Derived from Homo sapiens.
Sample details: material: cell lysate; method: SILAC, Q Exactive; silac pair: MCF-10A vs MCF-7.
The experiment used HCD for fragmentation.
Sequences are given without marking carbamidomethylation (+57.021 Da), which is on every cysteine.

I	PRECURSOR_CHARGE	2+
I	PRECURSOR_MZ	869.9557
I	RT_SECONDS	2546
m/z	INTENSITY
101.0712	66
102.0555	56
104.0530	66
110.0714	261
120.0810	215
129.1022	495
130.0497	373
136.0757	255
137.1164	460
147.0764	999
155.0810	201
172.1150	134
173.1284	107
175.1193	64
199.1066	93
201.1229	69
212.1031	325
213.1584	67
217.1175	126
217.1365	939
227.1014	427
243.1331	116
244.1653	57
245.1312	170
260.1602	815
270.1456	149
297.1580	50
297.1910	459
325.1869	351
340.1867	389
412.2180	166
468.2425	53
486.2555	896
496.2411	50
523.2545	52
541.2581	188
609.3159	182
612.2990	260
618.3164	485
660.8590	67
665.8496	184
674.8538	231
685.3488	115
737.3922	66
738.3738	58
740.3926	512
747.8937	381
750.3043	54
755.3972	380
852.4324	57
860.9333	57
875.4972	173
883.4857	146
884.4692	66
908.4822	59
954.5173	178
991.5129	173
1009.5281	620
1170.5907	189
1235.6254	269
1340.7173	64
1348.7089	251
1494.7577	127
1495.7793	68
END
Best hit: MIPGGLSEAKPATPEIQ [very strong]
Elemental formula: C76H127N19O25S; Monoisotopic mass: 1737.8971 Da; Mass error: -0.2 ppm; Protein: Cystatin-A (CSTA, P01040); Position in protein: 1-17; Taxon: Homo sapiens; Measured neutral mass: 1737.897 Da; Order not shown by the fragments: M1-I2, P3-G4, G5-L6, S7-E8, P11-T13, P14-E15
Peak labels:
| m/z | ion |
|---|---|
| 101.0712 | immonium Q |
| 102.0555 | immonium E |
| 104.0530 | immonium M |
| 130.0497 | y1-NH3+ |
| 147.0764 | y1+ |
| 155.0810 | int PG |
| 173.1284 | int LS-CO |
| 199.1066 | int TP |
| 201.1229 | int LS |
| 212.1031 | int PGG |
| 217.1365 | a2+ |
| 227.1014 | int PE |
| 243.1331 | y2-NH3+ |
| 245.1312 | b2+ |
| 260.1602 | y2+ |
| 270.1456 | int PAT |
| 297.1910 | int AKP |
| 325.1869 | int IPGG |
| 340.1867 | int PEI |
| 412.2180 | int PGGLS |
| 468.2425 | y4-H2O+ |
| 486.2555 | y4+ |
| 496.2411 | int PATPE |
| 541.2581 | int PGGLSE |
| 618.3164 | b13-H2O++ |
| 737.3922 | y7-H2O+ |
| 738.3738 | y7-NH3+ |
| 740.3926 | b15++ |
| 747.8937 | y15++ |
| 755.3972 | y7+ |
| 860.9333 | precursor-H2O++ |
| 883.4857 | y8+ |
| 954.5173 | y9+ |
| 1170.5907 | y11+ |
| 1235.6254 | b13-H2O+ |
| 1340.7173 | y13+ |
| 1494.7577 | y15+ |